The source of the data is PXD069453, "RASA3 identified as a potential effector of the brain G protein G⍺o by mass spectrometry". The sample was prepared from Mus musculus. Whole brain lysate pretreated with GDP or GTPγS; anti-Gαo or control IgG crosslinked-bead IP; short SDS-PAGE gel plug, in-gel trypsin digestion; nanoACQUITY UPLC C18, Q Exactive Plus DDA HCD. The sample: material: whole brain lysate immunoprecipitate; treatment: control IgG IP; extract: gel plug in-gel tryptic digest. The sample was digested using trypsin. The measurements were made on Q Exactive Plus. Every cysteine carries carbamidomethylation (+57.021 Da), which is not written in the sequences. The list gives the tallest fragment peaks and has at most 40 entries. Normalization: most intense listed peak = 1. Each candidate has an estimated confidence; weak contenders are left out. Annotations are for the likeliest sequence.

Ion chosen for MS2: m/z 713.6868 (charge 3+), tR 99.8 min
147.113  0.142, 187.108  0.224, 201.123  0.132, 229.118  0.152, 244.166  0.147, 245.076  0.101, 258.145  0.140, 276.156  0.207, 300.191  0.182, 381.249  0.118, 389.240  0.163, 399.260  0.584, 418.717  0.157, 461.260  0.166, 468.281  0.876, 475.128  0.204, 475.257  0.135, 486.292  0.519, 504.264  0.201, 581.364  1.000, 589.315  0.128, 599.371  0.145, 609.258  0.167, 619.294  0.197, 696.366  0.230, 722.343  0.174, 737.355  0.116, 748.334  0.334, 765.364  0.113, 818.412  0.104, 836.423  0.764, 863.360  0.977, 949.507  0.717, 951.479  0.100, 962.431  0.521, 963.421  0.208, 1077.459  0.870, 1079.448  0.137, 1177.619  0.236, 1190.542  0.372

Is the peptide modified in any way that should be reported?
The answer is no.

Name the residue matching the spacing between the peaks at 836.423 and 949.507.
A gap of 113.084 fits leucine or isoleucine (L/I), residue mass 113.084.

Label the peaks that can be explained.
y(1) 147.113
y(2) 276.156
y(3) 389.240
y(4) 504.264
y(5) 619.294
y(6) 748.334
y(7) 863.360
y(8) 962.431
y(9) 1077.459
y(10) 1190.542
b(8) 836.423
b(8) 2+ 418.717
b(9) 949.507
b(9) 2+ 475.257
b(11) 1177.619
b(11) 2+ 589.315
b(13) 2+ 696.366
y(2)-H2O 258.145
int. LD-CO 201.123
int. LD 229.118
int. DE 245.076
int. DEDD 475.128

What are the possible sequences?
VKLDHDGAILDVDEDDIEK
Match confidence: 0.99

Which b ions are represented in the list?
b8, b9, b11 and b13.

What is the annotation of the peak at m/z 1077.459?
It is y(9) at m/z 1077.459: the last 9 residues (DVDEDDIEK), charge 1+.